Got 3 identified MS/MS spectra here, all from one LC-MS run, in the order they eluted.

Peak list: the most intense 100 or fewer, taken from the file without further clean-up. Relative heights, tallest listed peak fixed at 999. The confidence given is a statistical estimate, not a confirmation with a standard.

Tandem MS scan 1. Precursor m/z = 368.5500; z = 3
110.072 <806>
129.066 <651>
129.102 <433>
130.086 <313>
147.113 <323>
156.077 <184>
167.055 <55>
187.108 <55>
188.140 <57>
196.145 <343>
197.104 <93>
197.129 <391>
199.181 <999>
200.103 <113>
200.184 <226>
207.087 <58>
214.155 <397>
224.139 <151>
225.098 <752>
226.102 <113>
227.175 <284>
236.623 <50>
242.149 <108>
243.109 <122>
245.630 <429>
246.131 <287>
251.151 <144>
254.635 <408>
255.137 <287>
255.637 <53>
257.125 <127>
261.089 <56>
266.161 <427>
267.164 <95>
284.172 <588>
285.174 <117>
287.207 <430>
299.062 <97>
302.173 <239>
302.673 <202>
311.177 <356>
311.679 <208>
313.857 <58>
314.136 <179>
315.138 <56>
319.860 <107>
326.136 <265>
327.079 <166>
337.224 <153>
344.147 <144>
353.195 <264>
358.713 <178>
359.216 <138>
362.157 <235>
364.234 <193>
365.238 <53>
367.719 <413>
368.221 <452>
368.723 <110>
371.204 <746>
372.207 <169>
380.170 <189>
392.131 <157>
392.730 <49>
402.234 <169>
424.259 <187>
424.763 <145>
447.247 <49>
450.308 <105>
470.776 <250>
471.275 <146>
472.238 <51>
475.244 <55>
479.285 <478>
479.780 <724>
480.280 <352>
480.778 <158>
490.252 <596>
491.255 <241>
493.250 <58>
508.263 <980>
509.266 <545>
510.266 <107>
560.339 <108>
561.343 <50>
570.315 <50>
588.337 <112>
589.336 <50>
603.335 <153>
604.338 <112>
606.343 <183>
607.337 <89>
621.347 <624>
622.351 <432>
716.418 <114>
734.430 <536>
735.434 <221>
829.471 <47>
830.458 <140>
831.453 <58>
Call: GAQILLHSHK (confidence 99%)
Explained intensity: 73%
Stretches of unproven order: G1-A2
Peak assignments:
147.113: y1
284.172: y2
371.204: y3
508.263: y4
254.635: y4++
621.347: y5
311.177: y5++
734.430: y6
424.259: y7++
129.066: b2
257.125: b3
129.102: y1-H2O
130.086: y1-NH3
266.161: y2-H2O
353.195: y3-H2O
490.252: y4-H2O
245.630: y4-H2O++
603.335: y5-H2O
302.173: y5-H2O++
479.285: y8-H2O++
479.780: y8-NH3++
197.104: internal HS-CO
199.181: internal IL-CO
200.103: internal AQ
207.087: internal HS-H2O
214.155: internal QI-CO
225.098: internal HS
227.175: internal IL
242.149: internal QI
251.151: internal LH
344.147: internal HSH-H2O
362.157: internal HSH
364.234: internal LLH
475.244: internal LHSH
110.072: Imm-H
200.184: internal IL-CO iso1
226.102: internal HS iso1
246.131: y4-H2O++ iso1
255.137: y4++ iso1
255.637: y4++ iso2
267.164: y2-H2O iso1
285.174: y2 iso1
311.679: y5++ iso1
365.238: internal LLH iso1
372.207: y3 iso1
424.763: y7++ iso1
480.280: y8-NH3++ iso1
480.778: y8-NH3++ iso2
491.255: y4-H2O iso1
509.266: y4 iso1
510.266: y4 iso2
604.338: y5-H2O iso1
622.351: y5 iso1
735.434: y6 iso1

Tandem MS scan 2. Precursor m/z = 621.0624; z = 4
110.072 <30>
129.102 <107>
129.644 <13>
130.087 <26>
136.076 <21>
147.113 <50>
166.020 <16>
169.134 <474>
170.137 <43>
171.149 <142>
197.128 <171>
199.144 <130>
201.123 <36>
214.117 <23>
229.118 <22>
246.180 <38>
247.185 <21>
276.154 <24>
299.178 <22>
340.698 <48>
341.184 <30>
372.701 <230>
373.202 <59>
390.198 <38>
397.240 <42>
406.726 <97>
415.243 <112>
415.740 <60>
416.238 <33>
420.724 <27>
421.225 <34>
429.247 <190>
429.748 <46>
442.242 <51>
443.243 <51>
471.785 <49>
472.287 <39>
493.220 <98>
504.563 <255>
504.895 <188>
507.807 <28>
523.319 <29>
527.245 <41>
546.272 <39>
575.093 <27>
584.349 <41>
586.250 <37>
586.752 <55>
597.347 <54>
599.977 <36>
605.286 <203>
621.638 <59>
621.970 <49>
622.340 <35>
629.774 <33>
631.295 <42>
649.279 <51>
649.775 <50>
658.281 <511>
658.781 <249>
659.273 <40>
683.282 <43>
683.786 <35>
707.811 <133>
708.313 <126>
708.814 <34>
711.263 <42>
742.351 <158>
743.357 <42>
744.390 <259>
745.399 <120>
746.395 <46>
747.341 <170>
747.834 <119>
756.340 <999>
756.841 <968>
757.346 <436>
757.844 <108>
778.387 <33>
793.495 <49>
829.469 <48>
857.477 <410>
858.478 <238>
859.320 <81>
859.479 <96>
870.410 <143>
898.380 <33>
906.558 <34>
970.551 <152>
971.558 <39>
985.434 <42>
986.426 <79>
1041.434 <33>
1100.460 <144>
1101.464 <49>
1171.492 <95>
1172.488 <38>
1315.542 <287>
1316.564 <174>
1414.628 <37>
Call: [Acetyl]-ATGKNVMLLPVGSADDGAHSQNEK (confidence 90%)
Explained intensity: 63%
Stretches of unproven order: A1-L9, G17-A18, S20-Q21
Peak assignments:
147.113: y1
276.154: y2
390.198: y3
605.286: y5
742.351: y6
870.410: y8
985.434: y9
493.220: y9++
1100.460: y10
1171.492: y11
586.250: y11++
629.774: y12++
1315.542: y13
658.281: y13++
1414.628: y14
707.811: y14++
756.340: y15++
504.563: y15+++
970.551: b9
129.102: y1-H2O
130.087: y1-NH3
649.279: y13-H2O++
747.341: y15-H2O++
420.724: b8-NH3++
169.134: internal PV-CO
197.128: internal PV
214.117: internal NV
341.184: internal PVGS
527.245: internal PVGSAD
110.072: Imm-H
170.137: internal PV-CO iso1
504.895: y15+++ iso1
649.775: y13-H2O++ iso1
658.781: y13++ iso1
708.313: y14++ iso1
708.814: y14++ iso2
743.357: y6 iso1
756.841: y15++ iso1
757.346: y15++ iso2
757.844: y15++ iso3
971.558: b9 iso1
1101.464: y10 iso1
1172.488: y11 iso1

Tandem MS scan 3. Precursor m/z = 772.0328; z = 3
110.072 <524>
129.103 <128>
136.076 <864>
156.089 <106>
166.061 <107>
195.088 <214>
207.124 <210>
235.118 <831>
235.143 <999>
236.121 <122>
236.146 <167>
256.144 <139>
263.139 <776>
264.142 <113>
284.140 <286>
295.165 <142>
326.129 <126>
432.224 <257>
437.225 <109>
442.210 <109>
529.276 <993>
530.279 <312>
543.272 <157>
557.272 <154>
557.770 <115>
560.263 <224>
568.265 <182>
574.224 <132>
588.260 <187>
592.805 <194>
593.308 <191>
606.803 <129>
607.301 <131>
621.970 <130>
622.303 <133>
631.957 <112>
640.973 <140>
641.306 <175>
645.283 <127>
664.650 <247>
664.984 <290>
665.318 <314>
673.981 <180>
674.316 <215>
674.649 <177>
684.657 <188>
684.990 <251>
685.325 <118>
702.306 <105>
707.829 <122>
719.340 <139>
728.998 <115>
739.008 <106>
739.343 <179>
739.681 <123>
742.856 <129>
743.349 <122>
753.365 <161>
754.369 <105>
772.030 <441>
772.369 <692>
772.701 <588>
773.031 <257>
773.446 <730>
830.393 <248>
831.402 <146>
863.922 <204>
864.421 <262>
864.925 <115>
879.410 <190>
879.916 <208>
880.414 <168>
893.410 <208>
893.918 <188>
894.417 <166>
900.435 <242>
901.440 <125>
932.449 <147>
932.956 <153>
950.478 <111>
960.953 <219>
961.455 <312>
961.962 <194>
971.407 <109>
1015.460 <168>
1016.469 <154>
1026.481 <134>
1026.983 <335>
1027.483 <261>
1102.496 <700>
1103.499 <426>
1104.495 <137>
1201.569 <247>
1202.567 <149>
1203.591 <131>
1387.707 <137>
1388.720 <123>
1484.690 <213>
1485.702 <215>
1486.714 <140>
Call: VYMGHGGKPWVSDFSHPHYL (confidence 99%)
Explained intensity: 74%
Stretches of unproven order: P9-W10, S15-H16, Y19-L20
Peak assignments:
295.165: y2
432.224: y3
529.276: y4
753.365: y6
900.435: y7
1015.460: y8
1102.496: y9
1201.569: y10
1484.690: y12
742.856: y12++
863.922: y15++
932.449: y16++
960.953: y17++
640.973: y17+++
1026.481: y18++
684.657: y18+++
739.008: y19+++
263.139: b2
588.260: b5
645.283: b6
702.306: b7
830.393: b8
557.272: b10++
606.803: b11++
707.829: b13++
893.410: b16++
235.143: a2
560.263: a5
772.030: p+++
195.088: internal GH
207.124: internal HP-CO
235.118: internal HP
256.144: internal PW-CO
284.140: internal PW
326.129: internal MGH
110.072: Imm-H
136.076: Imm-Y
236.121: internal HP iso1
236.146: a2 iso1
264.142: b2 iso1
530.279: y4 iso1
557.770: b10++ iso1
607.301: b11++ iso1
641.306: y17+++ iso1
684.990: y18+++ iso1
685.325: y18+++ iso2
739.343: y19+++ iso1
739.681: y19+++ iso2
754.369: y6 iso1
772.369: p+++ iso1
772.701: p+++ iso2
773.031: p+++ iso3
831.402: b8 iso1
864.421: y15++ iso1
864.925: y15++ iso2
893.918: b16++ iso1
894.417: b16++ iso2
901.440: y7 iso1
932.956: y16++ iso1
961.455: y17++ iso1
961.962: y17++ iso2
1016.469: y8 iso1
1103.499: y9 iso1
1104.495: y9 iso2
1202.567: y10 iso1
1485.702: y12 iso1
1486.714: y12 iso2

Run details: Origin (species): Homo sapiens. Fragment ions were generated by HCD.